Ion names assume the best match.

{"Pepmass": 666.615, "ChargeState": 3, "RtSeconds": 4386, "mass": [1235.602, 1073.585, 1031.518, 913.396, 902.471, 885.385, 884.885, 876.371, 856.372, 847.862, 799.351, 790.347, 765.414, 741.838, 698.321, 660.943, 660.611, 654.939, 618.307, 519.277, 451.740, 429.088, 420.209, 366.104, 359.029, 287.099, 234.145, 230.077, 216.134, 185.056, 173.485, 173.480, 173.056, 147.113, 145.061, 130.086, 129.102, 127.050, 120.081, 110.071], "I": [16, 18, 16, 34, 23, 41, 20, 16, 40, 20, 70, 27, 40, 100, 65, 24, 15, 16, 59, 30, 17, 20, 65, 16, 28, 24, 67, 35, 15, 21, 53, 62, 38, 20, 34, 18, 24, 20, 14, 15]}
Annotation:
y1 147.113
y2 234.145
y4 420.209
y5 519.277
y7 765.414
y8 902.471
y8²⁺ 451.740
y9 1031.518
y11 1235.602
y11²⁺ 618.307
y12²⁺ 698.321
y13²⁺ 741.838
y14²⁺ 799.351
y15²⁺ 856.372
y16²⁺ 884.885
y17²⁺ 913.396
b2 173.056
b3 230.077
b4 287.099
y1-H2O 129.102
y1-NH3 130.086
y2-H2O 216.134
y14-H2O²⁺ 790.347
y15-NH3²⁺ 847.862
y16-NH3²⁺ 876.371
a2 145.061
precursor-H2O³⁺ 660.611
precursor-NH3³⁺ 660.943
immonium H 110.071
immonium F 120.081
y16²⁺+i 885.385
Sequence: DGGGNDSC[Carbamidomethyl]GFEHVFVGESK
Conf.: firm, 99%
PTMs: carbamidomethylation on C8; From protein: EndoU domain-containing protein (CHLRE_14g631900v5, A8IUR4); Protein positions: 144-162; Organism: Chlamydomonas reinhardtii; Precursor neutral mass: 1996.823 Da; Order not shown by the fragments: D1-G2, G9-F10, V13-F14, G16-E17

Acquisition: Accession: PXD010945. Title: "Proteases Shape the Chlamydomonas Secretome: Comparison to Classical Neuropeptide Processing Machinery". Sample origin: Chlamydomonas reinhardtii. Soluble secretome of mating Chlamydomonas reinhardtii gametes (plus and minus mixed) was analysed to find proteases and cleaved extracellular matrix proteins such as pherophorins. Proteins were fractionated by SDS-PAGE gel slices and identified by LC-MS/MS. Runs are replicate secretome preparations without a comparison between conditions. Sample conditions: material: soluble secretome of mating gametes; extract: SDS-PAGE gel slice, tryptic digest. Digested with trypsin. Spectra were acquired by HCD fragmentation; the instrument was Orbitrap Fusion.